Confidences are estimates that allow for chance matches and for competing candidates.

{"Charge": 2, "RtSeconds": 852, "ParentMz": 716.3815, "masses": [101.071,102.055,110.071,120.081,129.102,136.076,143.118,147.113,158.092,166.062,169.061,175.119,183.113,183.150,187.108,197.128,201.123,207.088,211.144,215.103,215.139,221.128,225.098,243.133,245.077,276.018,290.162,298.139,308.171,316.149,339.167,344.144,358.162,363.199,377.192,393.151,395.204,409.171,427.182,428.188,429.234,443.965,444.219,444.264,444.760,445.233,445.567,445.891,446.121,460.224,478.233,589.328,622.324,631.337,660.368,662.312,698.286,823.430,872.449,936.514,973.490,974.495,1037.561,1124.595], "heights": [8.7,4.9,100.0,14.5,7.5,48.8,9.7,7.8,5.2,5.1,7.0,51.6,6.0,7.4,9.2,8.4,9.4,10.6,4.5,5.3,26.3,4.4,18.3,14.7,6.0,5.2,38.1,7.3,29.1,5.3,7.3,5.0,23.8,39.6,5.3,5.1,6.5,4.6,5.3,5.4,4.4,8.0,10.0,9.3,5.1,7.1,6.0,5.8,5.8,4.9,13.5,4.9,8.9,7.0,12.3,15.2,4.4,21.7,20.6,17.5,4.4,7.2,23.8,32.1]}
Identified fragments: {"110.07": "imm(H)", "136.08": "imm(Y)", "143.12": "a2+", "158.09": "y1-NH3+", "175.12": "y1+", "183.11": "int(TV-H2O)", "187.11": "int(VD-CO)", "197.13": "int(TL-H2O)", "201.12": "int(TV)", "207.09": "int(HS-H2O)", "215.10": "int(VD)", "215.14": "int(TL)", "225.10": "int(HS)", "290.16": "b3-H2O+", "308.17": "b3+", "377.19": "b4-H2O+", "395.20": "b4+", "589.33": "y5+", "622.32": "y11-H2O++", "631.34": "y11++", "660.37": "y6+", "823.43": "y7+", "936.51": "y8+", "1037.56": "y9+", "1124.60": "y10+"}
Putative peptide: GIHSTLYATVVDR
Confidence: near certain
Mods: none
Formula: C63H102N18O20
Explained intensity: 60%
Cleavages seen: 8 of 12
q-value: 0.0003
Neutral mass: 1430.748 Da
Stretches of unproven order: G1-I2, T9-D12

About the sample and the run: Peptides were produced with trypsin as the protease. The instrument was Q Exactive, and the fragmentation method was HCD.